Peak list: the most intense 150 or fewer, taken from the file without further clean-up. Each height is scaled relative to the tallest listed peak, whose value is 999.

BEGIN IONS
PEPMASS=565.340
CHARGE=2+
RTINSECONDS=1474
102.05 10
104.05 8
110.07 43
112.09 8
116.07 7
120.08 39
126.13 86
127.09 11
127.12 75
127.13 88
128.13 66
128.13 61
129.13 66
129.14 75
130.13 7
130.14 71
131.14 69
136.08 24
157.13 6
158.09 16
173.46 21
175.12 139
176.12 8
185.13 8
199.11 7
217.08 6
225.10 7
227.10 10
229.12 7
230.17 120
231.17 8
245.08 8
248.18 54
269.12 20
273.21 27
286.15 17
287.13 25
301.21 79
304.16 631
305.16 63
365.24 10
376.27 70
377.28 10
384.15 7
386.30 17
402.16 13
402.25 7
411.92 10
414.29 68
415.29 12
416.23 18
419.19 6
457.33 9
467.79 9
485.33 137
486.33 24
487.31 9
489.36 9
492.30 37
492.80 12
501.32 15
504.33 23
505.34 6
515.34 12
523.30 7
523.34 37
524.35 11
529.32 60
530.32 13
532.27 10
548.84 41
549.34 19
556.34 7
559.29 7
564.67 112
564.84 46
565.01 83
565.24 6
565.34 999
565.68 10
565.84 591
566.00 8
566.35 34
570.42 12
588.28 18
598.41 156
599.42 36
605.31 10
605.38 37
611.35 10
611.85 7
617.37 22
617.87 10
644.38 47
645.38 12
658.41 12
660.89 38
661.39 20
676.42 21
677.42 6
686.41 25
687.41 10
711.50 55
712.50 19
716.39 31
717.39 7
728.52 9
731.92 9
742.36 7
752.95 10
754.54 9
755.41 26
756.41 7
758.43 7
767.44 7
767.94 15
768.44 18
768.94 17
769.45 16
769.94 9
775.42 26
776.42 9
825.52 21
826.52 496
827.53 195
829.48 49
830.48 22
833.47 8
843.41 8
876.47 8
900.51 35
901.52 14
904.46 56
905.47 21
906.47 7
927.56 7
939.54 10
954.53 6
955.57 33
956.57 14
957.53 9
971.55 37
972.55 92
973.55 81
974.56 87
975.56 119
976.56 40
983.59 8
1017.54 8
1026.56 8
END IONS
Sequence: [+229.1629]-ALAILDER
ID confidence: 0.99
Other candidates: none in contention
Mods: a TMT 6/10/11-plex tag on the N-terminus | Elemental formula: C47[13C]4H89N12[15N]O15 | Calculated monoisotopic mass: 1128.6706 Da | Bonds covered: 7 of 7 | Organism: Chaetomium thermophilum | Neutral mass: 1128.665 Da
Labelled peaks: 102.05: E immonium | 112.09: R-NH3 immonium | 126.13: reporter | 127.12: reporter | 127.13: reporter | 128.13: reporter | 128.13: reporter | 129.13: reporter | 129.14: reporter | 130.13: reporter | 130.14: reporter | 131.14: reporter | 157.13: internal LA-CO | 158.09: y1-NH3 | 175.12: y1 | 176.12: y1 M+1 | 185.13: internal LA | 217.08: internal DE-CO | 229.12: internal LD | 230.17: tag ion | 231.17: tag ion M+1 | 245.08: internal DE | 273.21: a1 | 286.15: y2-H2O | 287.13: y2-NH3 | 301.21: b1 | 304.16: y2 | 305.16: y2 M+1 | 386.30: a2 | 402.16: y3-NH3 | 414.29: b2 | 415.29: b2 M+1 | 419.19: y3 | 457.33: a3 | 485.33: b3 | 486.33: b3 M+1 | 532.27: y4 | 556.34: prec-H2O^2 | 565.34: prec^2 | 565.84: prec^2 M+1 | 566.35: prec^2 M+2 | 570.42: a4 | 598.41: b4 | 599.42: b4 M+1 | 711.50: b5 | 712.50: b5 M+1 | 716.39: y6 | 717.39: y6 M+1 | 826.52: b6 | 827.53: b6 M+1 | 829.48: y7 | 830.48: y7 M+1 | 927.56: a7 | 955.57: b7 | 956.57: b7 M+1
Likely co-fragmented peptide: [+229.1629]-TAIEMELATQK[+229.1629]/3 at m/z 564.99, with 376.27: y1 | 402.25: b2 | 504.33: y2 | 515.34: b3 | 605.38: y3 | 644.38: b4 | 676.42: y4 | 775.42: b5 | 904.46: b6 | 1017.54: b7

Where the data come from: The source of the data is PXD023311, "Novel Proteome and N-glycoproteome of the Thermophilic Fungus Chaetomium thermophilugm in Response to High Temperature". The sample was obtained from Thermochaetoides thermophila. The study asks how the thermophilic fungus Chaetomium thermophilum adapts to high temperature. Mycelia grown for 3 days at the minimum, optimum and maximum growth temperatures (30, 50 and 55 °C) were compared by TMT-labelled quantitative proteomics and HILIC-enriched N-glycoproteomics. The sample: strain: CGMCC 3.17990; material: mycelium; medium: CCM medium; time: 3 days growth; temperature: 30, 50 and 55 °C mixed in one TMT set; fraction: 17. Protein digestion was performed with trypsin. Data were collected with HCD fragmentation on Q Exactive Plus.